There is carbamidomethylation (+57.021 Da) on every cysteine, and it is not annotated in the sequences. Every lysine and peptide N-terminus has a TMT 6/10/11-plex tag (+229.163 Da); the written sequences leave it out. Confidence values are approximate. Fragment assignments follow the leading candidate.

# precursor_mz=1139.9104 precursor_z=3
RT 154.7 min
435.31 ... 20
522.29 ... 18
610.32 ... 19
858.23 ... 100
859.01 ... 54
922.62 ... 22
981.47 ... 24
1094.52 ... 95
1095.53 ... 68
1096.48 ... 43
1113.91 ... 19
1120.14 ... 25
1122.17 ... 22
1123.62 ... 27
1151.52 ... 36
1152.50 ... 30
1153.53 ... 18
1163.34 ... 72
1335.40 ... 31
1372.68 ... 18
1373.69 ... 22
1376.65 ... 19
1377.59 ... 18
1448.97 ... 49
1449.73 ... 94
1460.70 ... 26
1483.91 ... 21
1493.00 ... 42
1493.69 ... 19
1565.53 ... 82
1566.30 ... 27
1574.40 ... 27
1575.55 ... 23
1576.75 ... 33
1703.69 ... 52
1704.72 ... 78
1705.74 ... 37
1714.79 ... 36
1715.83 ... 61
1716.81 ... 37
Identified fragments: y16^2 858.23, b9 1094.52, b9 M+1 1095.53, b17 1703.69, b29^2 1448.97, b10 1151.52, y16 1714.79, b10 M+1 1152.50, a10 1123.62, b8 981.47, y3 435.31, y31^2 1493.69, b13 1376.65, y12 1372.68, y4 522.29, b13 M+1 1377.59
Ranked matches:
1. TTCSSGSALGPGAGAAQPSASPLEGLLDLSYPR (confidence 0.90)
PTMs: only the fixed ones | Elemental formula: C143[13C]4H238N39[15N]O51S | Error: +0.3 ppm | Matched intensity: 40% | Backbone bonds with an ion: 9 of 32 | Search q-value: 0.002 | Protein: CKLF-like MARVEL transmembrane domain-containing protein 7 (CMTM7, Q96FZ5) | Residues: 10-42 | Species: Homo sapiens | Observed mass: 3416.709 Da | Residues the ladder does not order: T1-T2, C3-A8, P11-A13, G14-Q17, P18-S21, P22-L29, Y31-R33

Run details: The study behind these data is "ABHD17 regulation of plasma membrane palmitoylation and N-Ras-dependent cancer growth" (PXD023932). The sample was obtained from Homo sapiens. The sample: strain: OCI-AML3; material: cells. Digestion protease: trypsin. Fragmentation by CID. Fragment tolerance: 0.5 m/z.